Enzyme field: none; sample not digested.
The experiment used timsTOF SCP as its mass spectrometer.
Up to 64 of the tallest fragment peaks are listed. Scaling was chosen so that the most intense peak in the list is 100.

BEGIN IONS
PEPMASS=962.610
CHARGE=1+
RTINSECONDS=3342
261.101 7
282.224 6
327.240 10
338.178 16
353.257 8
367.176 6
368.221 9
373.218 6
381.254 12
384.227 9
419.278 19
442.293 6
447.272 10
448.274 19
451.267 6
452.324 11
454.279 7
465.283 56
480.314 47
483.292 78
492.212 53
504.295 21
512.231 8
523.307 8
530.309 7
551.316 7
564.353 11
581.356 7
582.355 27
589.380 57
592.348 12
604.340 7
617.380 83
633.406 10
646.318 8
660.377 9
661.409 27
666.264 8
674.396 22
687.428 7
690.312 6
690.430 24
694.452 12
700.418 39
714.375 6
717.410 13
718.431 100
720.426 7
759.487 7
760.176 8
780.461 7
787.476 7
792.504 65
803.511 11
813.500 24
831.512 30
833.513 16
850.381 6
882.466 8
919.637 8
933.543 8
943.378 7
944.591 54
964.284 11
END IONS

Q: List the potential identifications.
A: GLPLVHTLI
Reliability: 99%
Could also be: none in contention

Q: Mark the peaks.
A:
| m/z | ion |
|---|---|
| 338.178 | int VHT |
| 353.257 | a4 |
| 381.254 | b4 |
| 447.272 | int PLVH |
| 451.267 | int LVHT |
| 452.324 | a5 |
| 465.283 | y4-H2O |
| 480.314 | b5 |
| 483.292 | y4 |
| 564.353 | y5-H2O |
| 582.355 | y5 |
| 589.380 | a6 |
| 617.380 | b6 |
| 661.409 | int PLVHTL |
| 690.430 | a7 |
| 700.418 | b7-H2O |
| 718.431 | b7 |
| 792.504 | y7 |
| 803.511 | a8 |
| 813.500 | b8-H2O |
| 831.512 | b8 |
| 944.591 | precursor-H2O |

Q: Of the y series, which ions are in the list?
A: y4, y5 and y7.